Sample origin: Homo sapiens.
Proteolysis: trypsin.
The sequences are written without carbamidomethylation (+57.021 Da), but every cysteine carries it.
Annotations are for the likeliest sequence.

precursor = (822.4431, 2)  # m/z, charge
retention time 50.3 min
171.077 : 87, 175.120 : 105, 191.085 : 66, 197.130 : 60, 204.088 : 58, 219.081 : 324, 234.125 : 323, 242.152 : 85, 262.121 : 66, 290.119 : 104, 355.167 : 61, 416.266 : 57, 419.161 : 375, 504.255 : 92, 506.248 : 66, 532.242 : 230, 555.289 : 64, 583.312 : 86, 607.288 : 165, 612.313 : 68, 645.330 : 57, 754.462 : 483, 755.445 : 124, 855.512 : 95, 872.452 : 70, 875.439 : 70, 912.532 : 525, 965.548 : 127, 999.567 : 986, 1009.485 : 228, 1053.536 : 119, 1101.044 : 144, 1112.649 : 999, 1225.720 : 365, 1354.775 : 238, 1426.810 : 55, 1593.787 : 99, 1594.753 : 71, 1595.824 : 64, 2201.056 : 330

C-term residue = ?
Arginine, symbol R.

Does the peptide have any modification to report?
Yes, it is modified: oxidation on M1.

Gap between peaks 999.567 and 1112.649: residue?
The gap is 113.082, which matches leucine or isoleucine (L/I), residue mass 113.084.

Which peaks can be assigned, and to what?
175.120 (y1 +R), 416.266 (y3 +QL), 754.462 (y7), 855.512 (y8 +T), 912.532 (y9 +G), 999.567 (y10 +S), 1112.649 (y11 +L), 1354.775 (y13 +EI), 219.081 (b2 +M[Oxidation]A), 290.119 (b3 +A), 419.161 (b4 +E), 532.242 (b5 +I), 645.330 (b6 +L), 191.085 (a2), 262.121 (a3), 504.255 (a5), 242.152 (QL internal)

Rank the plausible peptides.
M[Oxidation]AAEILSGTPAAVQLR
How sure: very high, 99%